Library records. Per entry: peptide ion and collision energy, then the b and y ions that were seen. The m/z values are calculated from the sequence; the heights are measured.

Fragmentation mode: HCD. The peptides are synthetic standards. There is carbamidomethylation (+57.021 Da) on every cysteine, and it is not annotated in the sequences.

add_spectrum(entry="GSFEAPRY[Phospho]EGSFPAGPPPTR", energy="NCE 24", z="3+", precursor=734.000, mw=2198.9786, Mz=[284.1661, 312.6768, 396.7218, 421.1718, 470.2560, 492.2089, 567.3250, 587.7319, 624.3464, 631.2479, 695.3835, 704.7821, 728.3188, 753.3085, 788.8270, 792.4363, 817.3378, 854.8958, 890.4144, 954.9357, 1174.4564, 1261.4885, 1408.5569, 1633.6682], y=[8, 2, 100, 2, 12, 2, 22, 2, 23, 8, 11, 10, 3, 3, 3, 50, 7, 14, 11, 4, 2, 8, 34, 2], label=["y5++", "y6++", "y8++", "b4+", "y9++", "b5+", "y5+", "b10++", "y6+", "b11++", "y7+", "b12++", "y13++", "b13++", "b14++", "y8+", "b15++", "y15++", "y16++", "y17++", "b10+", "b11+", "b12+", "b15+"])

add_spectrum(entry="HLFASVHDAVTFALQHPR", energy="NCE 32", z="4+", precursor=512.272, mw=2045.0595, Mz=[175.1190, 205.1190, 251.1503, 269.1483, 272.1717, 325.6903, 361.2088, 393.5366, 396.7112, 398.2187, 409.2306, 434.7430, 454.2247, 464.5775, 469.2558, 485.2669, 489.7432, 526.6110, 534.8011, 537.2892, 539.2775, 550.2900, 556.2878, 570.3196, 589.8013, 592.3057, 599.3128, 627.8331, 637.0075, 650.3733, 655.3562, 663.3355, 696.3625, 698.8541, 721.4104, 755.3961, 789.4128, 792.4152, 824.9313, 868.4788, 907.4421, 969.5265, 978.4792, 1068.5948, 1077.5476, 1139.6320, 1178.5953, 1254.6589, 1396.7008], y=[18, 14, 61, 4, 77, 13, 13, 2, 12, 8, 80, 7, 45, 12, 7, 10, 70, 2, 5, 100, 56, 4, 10, 4, 60, 1, 7, 11, 2, 58, 23, 20, 11, 38, 42, 2, 2, 2, 5, 18, 1, 17, 2, 2, 4, 1, 2, 2, 1], label=["y1+", "y3++", "b2+", "y4++", "y2+", "y5++", "y6++", "b11+++", "b7++", "b3+", "y3+", "y7++", "b8++", "y12+++", "b4+", "y8++", "b9++", "y14+++", "y9++", "y4+", "b10++", "y15+++", "b5+", "y10++", "b11++", "b16+++", "y16+++", "y11++", "y17+++", "y5+", "b6+", "b12++", "y12++", "b13++", "y6+", "b14++", "y14++", "b7+", "y15++", "y7+", "b8+", "y8+", "b9+", "y9+", "b10+", "y10+", "b11+", "y11+", "b13+"])

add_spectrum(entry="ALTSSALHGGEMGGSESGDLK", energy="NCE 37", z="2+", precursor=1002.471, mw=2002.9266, Mz=[147.1128, 185.1284, 260.1969, 286.1761, 432.2453, 519.2773, 531.2773, 680.7935, 781.4203, 792.3734, 838.4418, 849.3948, 980.4354, 1024.5059, 1166.4994, 1223.5209, 1360.5797, 1473.6638, 1544.7009], y=[56, 47, 100, 15, 21, 43, 20, 31, 28, 15, 14, 38, 30, 19, 23, 72, 45, 13, 12], label=["y1+", "b2+", "y2+", "b3+", "y4+", "y5+", "b6+", "y14++", "b8+", "y8+", "b9+", "y9+", "y10+", "b11+", "y12+", "y13+", "y14+", "y15+", "y16+"])

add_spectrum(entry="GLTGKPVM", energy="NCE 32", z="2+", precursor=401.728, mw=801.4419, Mz=[150.0583, 171.1128, 249.1267, 266.1516, 272.1605, 316.6754, 327.2027, 346.1795, 457.2769, 474.2745, 531.2960, 554.3297, 632.3436, 653.3981], y=[43, 28, 11, 1, 4, 1, 2, 100, 2, 10, 20, 3, 29, 2], label=["y1+", "b2+", "y2+", "y5++", "b3+", "y6++", "b7++", "y3+", "b5+", "y4+", "y5+", "b6+", "y6+", "b7+"])

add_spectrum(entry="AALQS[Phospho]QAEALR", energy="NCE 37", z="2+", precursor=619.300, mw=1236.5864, Mz=[143.0815, 175.1190, 256.1656, 288.2030, 359.2401, 488.2827, 559.3198, 687.3784, 854.3768], y=[28, 100, 20, 19, 64, 51, 80, 50, 19], label=["b2+", "y1+", "b3+", "y2+", "y3+", "y4+", "y5+", "y6+", "y7+"])